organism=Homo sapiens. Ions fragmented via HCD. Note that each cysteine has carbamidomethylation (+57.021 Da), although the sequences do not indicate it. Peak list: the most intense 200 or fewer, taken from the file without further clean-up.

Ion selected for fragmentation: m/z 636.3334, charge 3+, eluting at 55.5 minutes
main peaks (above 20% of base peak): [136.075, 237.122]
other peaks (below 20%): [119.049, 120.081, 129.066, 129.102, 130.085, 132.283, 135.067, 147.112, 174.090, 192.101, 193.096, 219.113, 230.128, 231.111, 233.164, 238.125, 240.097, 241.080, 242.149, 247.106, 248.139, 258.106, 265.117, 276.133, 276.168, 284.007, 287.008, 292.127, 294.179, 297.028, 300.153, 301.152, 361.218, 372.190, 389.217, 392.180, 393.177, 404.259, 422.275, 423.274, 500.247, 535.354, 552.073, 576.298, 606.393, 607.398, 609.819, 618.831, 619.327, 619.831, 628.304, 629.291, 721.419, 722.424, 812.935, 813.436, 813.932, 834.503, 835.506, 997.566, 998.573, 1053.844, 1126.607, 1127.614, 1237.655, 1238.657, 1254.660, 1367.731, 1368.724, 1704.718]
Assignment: TYQFLQEYLDAIKKF
Posterior probability: 0.99
Other candidates: nothing close
Calculated mass: 1905.9877 Da
Bonds covered: 11 of 14
Protein: Serpin B4 (SERPINB4, P48594)
Protein's organism: Homo sapiens
Measured neutral mass: 1905.978 Da
Residues whose order the peaks leave open: T1-Y2, F4-L5, K14-F15
Interpreted peaks:
237.122	a(2)
136.075	Imm-Y
721.419	y(6)
606.393	y(5)
238.125	a(2) 13C
1126.607	y(9)
265.117	b(2)
120.081	Imm-F
294.179	y(2)
422.275	y(3)
834.503	y(7)
997.566	y(8)
389.217	int. QFL
813.436	y(13)-NH3^2+
722.424	y(6) 13C
258.106	int. QE
812.935	y(13)-H2O^2+
619.327	y(10)-NH3^2+
276.133	int. QF
835.506	y(7) 13C
618.831	y(10)-H2O^2+
535.354	y(4)
248.139	int. QF-CO
1127.614	y(9) 13C
242.149	int. LQ
813.932	y(13)-NH3^2+ 13C
1254.660	y(10)
998.573	y(8) 13C
300.153	int. LDA
292.127	int. YQ
607.398	y(5) 13C
276.168	y(2)-H2O
619.831	y(10)-NH3^2+ 13C
247.106	b(2)-H2O
423.274	y(3) 13C
240.097	int. QE-H2O
392.180	int. YLD
393.177	b(3)
361.218	y(6)^2+